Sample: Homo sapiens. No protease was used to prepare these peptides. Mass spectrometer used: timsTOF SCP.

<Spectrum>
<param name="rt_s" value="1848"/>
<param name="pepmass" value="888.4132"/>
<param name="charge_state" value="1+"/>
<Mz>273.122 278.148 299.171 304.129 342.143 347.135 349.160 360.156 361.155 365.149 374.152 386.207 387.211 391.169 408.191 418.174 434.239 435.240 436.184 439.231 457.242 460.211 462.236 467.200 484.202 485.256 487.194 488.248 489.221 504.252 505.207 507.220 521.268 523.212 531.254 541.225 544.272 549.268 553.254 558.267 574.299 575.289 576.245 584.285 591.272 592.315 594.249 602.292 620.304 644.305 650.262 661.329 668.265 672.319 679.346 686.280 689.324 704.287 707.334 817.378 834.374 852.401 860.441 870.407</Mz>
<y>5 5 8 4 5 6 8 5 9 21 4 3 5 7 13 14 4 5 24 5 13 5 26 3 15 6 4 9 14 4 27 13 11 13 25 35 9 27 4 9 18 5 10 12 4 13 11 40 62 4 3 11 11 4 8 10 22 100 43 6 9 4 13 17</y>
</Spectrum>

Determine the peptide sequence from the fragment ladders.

Precursor m/z 888.4132, charge 1+, neutral mass 887.406 Da.

y ions read from the C-terminal end; the starting point is water plus a proton (19.018):
y ion 484.202: +465.184 = an open gap
y ion 541.225: +57.023 = G
y ion 704.287: +163.062 = Y
y ion 817.378: +113.091 = L/I
The whole peptide (MH+) lies 71.04 above the last y ion, matching A

For the b series, read from the N-terminus and start from a proton (1.007):
b ion 462.236: +461.229 = an open gap
b ion 549.268: +87.032 = S
b ion 620.304: +71.036 = A
b ion 707.334: +87.030 = S
What is left from the last b ion to MH+ less water: 163.07 = Y

Joining the ladders at b 462.236 and y 484.202: 57.02 = G

Match: AIYGGSASY, calculated mass 887.402 Da. The ladders do not distinguish L from I.

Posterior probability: 99%
Assignments: 273.122 internal GGSA | 365.149 internal YGGS | 434.239 a5+ | 462.236 b5+ | 484.202 y5+ | 521.268 a6+ | 523.212 y6-H2O+ | 531.254 b6-H2O+ | 541.225 y6+ | 549.268 b6+ | 592.315 a7+ | 602.292 b7-H2O+ | 620.304 b7+ | 679.346 a8+ | 686.280 y7-H2O+ | 689.324 b8-H2O+ | 704.287 y7+ | 707.334 b8+ | 817.378 y8+ | 870.407 precursor-H2O+